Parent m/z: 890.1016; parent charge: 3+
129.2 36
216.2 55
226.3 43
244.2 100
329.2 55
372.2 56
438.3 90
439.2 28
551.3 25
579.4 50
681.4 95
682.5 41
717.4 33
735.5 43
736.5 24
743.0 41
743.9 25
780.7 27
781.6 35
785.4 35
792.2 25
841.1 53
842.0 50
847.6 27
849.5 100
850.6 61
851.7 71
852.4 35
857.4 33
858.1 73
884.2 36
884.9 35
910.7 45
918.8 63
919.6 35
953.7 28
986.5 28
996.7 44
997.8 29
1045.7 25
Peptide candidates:
1. SGAILHSS(ph)PESASHQLHPAPPDKPK: 60%
2. SGAILHS(ph)SPESASHQLHPAPPDKPK: 20%
3. SGAILHSSPESAS(ph)HQLHPAPPDKPK: 10%
Too few site-determining ions to place the modification firmly.
Protein match: Leucine zipper putative tumor suppressor 1 (LZTS1, Q9Y250) | Location: 134-158 | Protein's organism: Homo sapiens
Assignments, taking the likeliest candidate: y8 (849.5); y2 (244.2); y6 (681.4); y17²⁺ (918.8); y8+i (850.6); y3 (372.2); b4 (329.2); b3 (216.2); b6 (579.4); b17²⁺ (910.7); y19-H3PO4²⁺ (996.7); y6+i (682.5); prec-H2O³⁺ (884.2); y1-H2O (129.2); b15²⁺ (785.4); prec-H3PO4³⁺ (857.4); y9 (986.5); y21³⁺ (780.7); a6 (551.3); y19²⁺ (1045.7)

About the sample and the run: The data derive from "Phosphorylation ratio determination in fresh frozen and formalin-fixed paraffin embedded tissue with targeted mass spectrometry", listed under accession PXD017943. Organism(s): Homo sapiens. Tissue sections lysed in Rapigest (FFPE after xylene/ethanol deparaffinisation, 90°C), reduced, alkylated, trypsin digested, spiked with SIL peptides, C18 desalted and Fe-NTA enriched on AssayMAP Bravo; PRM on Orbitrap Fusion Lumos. Sample conditions: material: fresh frozen brain tissue; clinical group: normal brain. Data were collected on Orbitrap Fusion Lumos. Expect fragment mass errors of up to 0.5 m/z.